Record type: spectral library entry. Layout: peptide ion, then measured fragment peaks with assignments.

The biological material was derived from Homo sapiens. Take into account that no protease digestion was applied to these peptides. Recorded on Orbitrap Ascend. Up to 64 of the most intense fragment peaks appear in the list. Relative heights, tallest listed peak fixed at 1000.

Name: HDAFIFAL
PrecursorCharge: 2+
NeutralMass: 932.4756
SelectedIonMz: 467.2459
masses: [110.071, 113.060, 120.081, 121.102, 123.080, 132.102, 133.086, 138.283, 177.112, 179.107, 181.027, 191.118, 195.123, 201.123, 203.107, 203.139, 231.077, 233.165, 251.149, 252.639, 253.094, 276.134, 290.159, 306.120, 312.178, 324.131, 355.035, 405.194, 411.097, 443.204, 458.438, 471.199, 556.289, 584.283, 597.348, 618.269, 689.310, 703.359, 726.391, 731.352, 760.595, 802.392, 825.462, 855.697, 896.499]
heights: [80, 33, 639, 27, 39, 230, 306, 24, 95, 30, 149, 54, 34, 322, 36, 282, 34, 35, 36, 33, 132, 58, 31, 92, 53, 129, 131, 36, 1000, 48, 35, 381, 133, 970, 66, 78, 49, 129, 81, 730, 50, 157, 132, 52, 196]
ion: ["Imm-H", null, "Imm-F", null, null, "y1", null, null, null, null, null, null, null, null, null, "y2", null, null, null, null, "b2", null, null, "b3-H2O", null, "b3", null, null, null, "a4", null, "b4", "a5", "b5", null, null, null, "a6", null, "b6", null, "b7", null, null, null]
Match confidence: high, 99%